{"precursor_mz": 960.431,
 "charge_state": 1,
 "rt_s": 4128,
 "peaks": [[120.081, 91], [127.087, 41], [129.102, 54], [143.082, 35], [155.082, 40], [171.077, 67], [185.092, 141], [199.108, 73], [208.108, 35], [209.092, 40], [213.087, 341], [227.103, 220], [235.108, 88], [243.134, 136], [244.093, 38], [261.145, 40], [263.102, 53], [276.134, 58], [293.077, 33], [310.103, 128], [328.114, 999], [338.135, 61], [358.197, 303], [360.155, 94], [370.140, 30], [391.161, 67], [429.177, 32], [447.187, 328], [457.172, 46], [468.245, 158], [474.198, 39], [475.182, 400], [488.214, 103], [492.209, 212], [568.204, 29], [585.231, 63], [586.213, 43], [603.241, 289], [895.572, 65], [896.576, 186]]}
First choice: DPDFQPEL, 0.99
Mods: none
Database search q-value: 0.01
Source protein: Thioredoxin-like protein 1 (TXNL1, O43396)
Order not fixed by the main ion series: D1-P2, E7-L8
Peak identities: F immonium = 120.08, a2 = 185.09, PE-CO internal = 199.11, PE-H2O internal = 209.09, b2 = 213.09, PE internal = 227.10, DF-CO internal = 235.11, y2-H2O = 243.13, y2 = 261.15, DF internal = 263.10, FQ internal = 276.13, b3 = 328.11, y3 = 358.20, PDF internal = 360.16, DFQ internal = 391.16, a4 = 447.19, b4-H2O = 457.17, y4-H2O = 468.25, b4 = 475.18, PDFQ internal = 488.21, b5-H2O = 585.23, b5-NH3 = 586.21, b5 = 603.24

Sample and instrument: The sample was taken from Homo sapiens. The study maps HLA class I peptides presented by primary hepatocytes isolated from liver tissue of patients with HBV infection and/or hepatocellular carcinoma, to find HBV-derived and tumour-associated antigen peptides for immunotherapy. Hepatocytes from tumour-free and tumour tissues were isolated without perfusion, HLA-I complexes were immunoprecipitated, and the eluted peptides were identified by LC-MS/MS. Sample details: extract: HLA-I bound peptides (immunoprecipitation). No digest: the peptides were measured without adding a protease. How were the spectra acquired? On Orbitrap Fusion Lumos, using HCD.